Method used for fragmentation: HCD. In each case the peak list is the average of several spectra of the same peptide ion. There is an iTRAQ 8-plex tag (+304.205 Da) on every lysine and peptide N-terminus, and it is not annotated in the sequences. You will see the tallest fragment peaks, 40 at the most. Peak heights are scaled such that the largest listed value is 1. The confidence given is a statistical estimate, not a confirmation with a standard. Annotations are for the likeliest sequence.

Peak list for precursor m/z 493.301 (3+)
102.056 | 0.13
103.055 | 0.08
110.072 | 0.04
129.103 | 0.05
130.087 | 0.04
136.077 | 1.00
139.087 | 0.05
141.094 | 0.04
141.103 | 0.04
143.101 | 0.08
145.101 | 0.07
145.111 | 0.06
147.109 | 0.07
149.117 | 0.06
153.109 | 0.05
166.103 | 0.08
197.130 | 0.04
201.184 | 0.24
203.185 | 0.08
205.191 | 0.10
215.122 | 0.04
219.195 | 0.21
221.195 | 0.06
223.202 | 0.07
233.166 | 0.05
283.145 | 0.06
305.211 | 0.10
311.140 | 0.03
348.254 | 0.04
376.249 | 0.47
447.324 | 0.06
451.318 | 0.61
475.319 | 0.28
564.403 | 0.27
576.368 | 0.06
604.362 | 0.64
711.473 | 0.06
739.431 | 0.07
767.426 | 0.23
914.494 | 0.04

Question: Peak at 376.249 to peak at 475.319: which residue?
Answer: The separation is 99.070, consistent with valine (V) at residue mass 99.068.

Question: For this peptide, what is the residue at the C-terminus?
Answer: K = lysine.

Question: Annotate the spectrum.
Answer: {"451.318": "y1 +K", "564.403": "y2 +L", "711.473": "y3 +F", "376.249": "b1 +A", "475.319": "b2 +V", "604.362": "b3 +E", "767.426": "b4 +Y", "914.494": "b5 +F", "348.254": "a1", "447.324": "a2", "576.368": "a3", "739.431": "a4", "283.145": "internal YF-CO", "311.140": "internal YF", "102.056": "imm. E", "136.077": "imm. Y", "305.211": "intact tag"}

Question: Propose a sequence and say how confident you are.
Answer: AVEYFLK (very high, 99%)

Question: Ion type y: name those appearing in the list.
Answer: y1, y2 and y3.

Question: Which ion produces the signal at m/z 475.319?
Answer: m/z 475.319, ion b2, the first 2 residues (AV), charge 1+.

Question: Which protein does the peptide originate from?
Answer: Adenylosuccinate lyase (purB, P0AB89), residues 95 to 101.